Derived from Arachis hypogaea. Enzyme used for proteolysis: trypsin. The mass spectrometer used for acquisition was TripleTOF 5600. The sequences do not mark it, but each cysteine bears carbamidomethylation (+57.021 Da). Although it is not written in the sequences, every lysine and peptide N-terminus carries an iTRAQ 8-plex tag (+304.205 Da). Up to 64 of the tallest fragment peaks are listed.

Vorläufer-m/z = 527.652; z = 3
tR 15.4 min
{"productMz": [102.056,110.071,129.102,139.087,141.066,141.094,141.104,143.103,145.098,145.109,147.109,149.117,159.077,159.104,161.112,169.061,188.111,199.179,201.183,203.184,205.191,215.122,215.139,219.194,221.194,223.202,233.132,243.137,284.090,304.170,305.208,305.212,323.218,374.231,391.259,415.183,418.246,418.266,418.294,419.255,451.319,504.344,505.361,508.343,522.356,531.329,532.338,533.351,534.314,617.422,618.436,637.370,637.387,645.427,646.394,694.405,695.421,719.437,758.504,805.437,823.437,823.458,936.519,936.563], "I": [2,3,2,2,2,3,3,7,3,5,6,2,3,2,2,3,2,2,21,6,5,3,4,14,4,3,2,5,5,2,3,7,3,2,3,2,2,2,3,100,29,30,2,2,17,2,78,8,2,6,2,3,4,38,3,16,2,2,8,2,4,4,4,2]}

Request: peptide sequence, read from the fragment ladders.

Precursor m/z 527.652, charge 3+, neutral mass 1579.934 Da.

From a start of water plus a proton (19.018), the y ions read from the C-terminal end:
y1 451.319: +432.301 = K(+304.21)
y2 522.356: +71.037 = A
y3 637.387: +115.031 = D
y4 694.405: +57.018 = G
y5 823.437: +129.032 = maybe E
y6 936.519: +113.082 = L/I
The whole peptide (MH+) lies 644.42 above the last y ion, matching a stretch that the mass alone does not identify

Start at 1.007 (a proton) and follow the b series from the N-terminus:
b1 419.255: +418.248 = N with the terminal +304.21
b2 532.338: +113.083 = L/I
b3 645.427: +113.089 = L/I
b4 758.504: +113.077 = L/I

Sequence with mass gaps: NLLL[gap 129.032]GDAK. Mass does not tell L from I, so L stands for either.

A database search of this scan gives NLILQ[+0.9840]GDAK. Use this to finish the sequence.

129.032: Q[+0.9840], 129.043 by calculation
Calculated mass 1579.939 Da; observed 1579.934 Da.

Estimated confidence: 0.98
Interpreted peaks: 451.32 -> y1 | 522.36 -> y2 | 637.39 -> y3 | 694.41 -> y4 | 823.44 -> y5 | 936.52 -> y6 | 419.26 -> b1 | 532.34 -> b2 | 645.43 -> b3 | 758.50 -> b4 | 805.44 -> y5-H2O | 391.26 -> a1 | 504.34 -> a2 | 617.42 -> a3 | 415.18 -> int LQ[+0.9840]GD | 305.21 -> whole tag